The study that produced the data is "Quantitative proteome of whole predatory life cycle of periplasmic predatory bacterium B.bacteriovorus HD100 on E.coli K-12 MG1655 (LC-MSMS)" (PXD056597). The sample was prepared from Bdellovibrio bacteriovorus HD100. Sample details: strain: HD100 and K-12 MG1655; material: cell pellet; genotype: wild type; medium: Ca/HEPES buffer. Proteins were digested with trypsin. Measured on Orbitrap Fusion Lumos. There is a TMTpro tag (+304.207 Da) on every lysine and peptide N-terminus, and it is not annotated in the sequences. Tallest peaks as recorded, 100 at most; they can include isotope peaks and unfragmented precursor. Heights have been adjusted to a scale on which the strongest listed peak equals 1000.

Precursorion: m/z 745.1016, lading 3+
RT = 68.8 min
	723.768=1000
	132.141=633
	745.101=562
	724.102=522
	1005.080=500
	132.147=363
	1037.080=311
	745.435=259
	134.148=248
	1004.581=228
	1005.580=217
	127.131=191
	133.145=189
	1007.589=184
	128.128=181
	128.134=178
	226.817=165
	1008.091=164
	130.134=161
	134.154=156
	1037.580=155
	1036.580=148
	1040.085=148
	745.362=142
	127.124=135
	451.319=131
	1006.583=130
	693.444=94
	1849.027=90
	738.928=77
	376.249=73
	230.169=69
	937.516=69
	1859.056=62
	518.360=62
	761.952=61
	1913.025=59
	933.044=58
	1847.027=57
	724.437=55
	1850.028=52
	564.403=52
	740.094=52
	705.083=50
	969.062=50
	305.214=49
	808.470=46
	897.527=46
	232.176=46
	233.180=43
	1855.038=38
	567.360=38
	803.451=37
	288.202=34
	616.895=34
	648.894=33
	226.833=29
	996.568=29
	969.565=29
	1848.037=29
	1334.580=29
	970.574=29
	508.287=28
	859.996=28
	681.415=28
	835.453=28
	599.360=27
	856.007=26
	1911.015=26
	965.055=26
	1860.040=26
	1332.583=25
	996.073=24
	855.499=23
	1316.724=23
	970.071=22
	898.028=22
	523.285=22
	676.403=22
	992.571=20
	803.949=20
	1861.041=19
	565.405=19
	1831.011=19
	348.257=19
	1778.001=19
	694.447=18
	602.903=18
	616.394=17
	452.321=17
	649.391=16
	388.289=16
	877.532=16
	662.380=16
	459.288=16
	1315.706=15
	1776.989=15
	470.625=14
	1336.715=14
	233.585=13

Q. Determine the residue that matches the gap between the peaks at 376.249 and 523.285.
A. Spacing 147.036 -> methionine (M) with oxidation, residue mass 147.035.

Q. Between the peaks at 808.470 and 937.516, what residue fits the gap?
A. The gap comes to 129.046. The residue that fits is glutamate (E), residue mass 129.043.

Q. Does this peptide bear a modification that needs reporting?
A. Yes, this peptide has oxidation on M2.

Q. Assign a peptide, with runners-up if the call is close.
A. AM[Oxidation]IEKVEDELK
Confidence: secure

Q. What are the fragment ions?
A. 127.124 reporter ion, 127.131 reporter ion, 128.128 reporter ion, 128.134 reporter ion, 130.134 reporter ion, 132.141 reporter ion, 132.147 reporter ion, 133.145 reporter ion, 134.148 reporter ion, 134.154 reporter ion, 305.214 intact tag, 348.257 a1, 376.249 b1, 451.319 y1, 452.321 y1 13C, 459.288 b2-CH4SO, 523.285 b2, 564.403 y2, 565.405 y2 13C, 599.360 b5²⁺, 648.894 b6²⁺, 649.391 b6²⁺ 13C, 693.444 y3, 694.447 y3 13C, 723.768 parent-CH4SO³⁺, 724.102 parent-CH4SO³⁺ 13C, 724.437 parent-CH4SO³⁺ 13C2, 745.101 parent³⁺, 745.435 parent³⁺ 13C, 808.470 y4, 835.453 b9²⁺, 937.516 y5, 1036.580 y6, 1037.580 y6 13C

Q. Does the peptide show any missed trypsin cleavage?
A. Total missed: 1 (after K5).

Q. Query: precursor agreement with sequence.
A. The calculated m/z comes out at 745.1025, for an error of -1.2 ppm.

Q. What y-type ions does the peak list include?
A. y1, y2, y3, y4, y5 and y6.

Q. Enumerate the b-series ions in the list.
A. b1, b2, b5, b6 and b9.